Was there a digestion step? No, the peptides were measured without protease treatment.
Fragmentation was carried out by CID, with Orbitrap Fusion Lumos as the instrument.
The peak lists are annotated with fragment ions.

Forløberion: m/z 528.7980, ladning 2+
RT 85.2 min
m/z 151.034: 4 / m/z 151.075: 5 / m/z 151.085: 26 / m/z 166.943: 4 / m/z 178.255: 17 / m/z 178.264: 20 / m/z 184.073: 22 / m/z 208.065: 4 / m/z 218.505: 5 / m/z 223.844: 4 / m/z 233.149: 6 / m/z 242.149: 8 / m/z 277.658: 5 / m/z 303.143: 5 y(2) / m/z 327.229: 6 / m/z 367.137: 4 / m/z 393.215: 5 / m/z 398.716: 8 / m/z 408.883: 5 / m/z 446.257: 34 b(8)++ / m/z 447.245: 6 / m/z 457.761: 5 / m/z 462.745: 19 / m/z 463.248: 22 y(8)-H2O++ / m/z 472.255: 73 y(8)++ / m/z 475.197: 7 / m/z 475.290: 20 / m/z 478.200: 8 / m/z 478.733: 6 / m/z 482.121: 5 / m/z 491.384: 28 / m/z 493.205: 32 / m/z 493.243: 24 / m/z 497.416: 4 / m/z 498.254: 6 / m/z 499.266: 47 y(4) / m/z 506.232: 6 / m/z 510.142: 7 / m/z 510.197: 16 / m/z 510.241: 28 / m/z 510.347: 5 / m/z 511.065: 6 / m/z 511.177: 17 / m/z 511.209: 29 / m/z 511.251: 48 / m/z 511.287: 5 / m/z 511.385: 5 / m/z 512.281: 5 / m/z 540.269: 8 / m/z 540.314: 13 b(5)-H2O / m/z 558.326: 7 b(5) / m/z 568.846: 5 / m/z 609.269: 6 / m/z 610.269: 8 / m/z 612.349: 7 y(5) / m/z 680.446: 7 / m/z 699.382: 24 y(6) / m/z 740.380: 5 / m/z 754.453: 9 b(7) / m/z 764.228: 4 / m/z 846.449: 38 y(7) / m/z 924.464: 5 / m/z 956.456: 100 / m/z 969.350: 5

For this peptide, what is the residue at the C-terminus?
F (phenylalanine).

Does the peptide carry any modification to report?
No reportable modification.

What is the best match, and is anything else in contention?
LPFSIPVHF (near certain)

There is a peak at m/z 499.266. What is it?
Peak at m/z 499.266, assigned y(4): the last 4 residues (PVHF), charge 1+.

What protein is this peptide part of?
Pleckstrin homology domain-containing family H member 1 (PLEKHH1, Q9ULM0), residues 995 to 1003 (other genes whose proteins hold it: 1).

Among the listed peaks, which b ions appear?
b5, b7 and b8.

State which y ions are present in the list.
y2, y4, y5, y6, y7 and y8.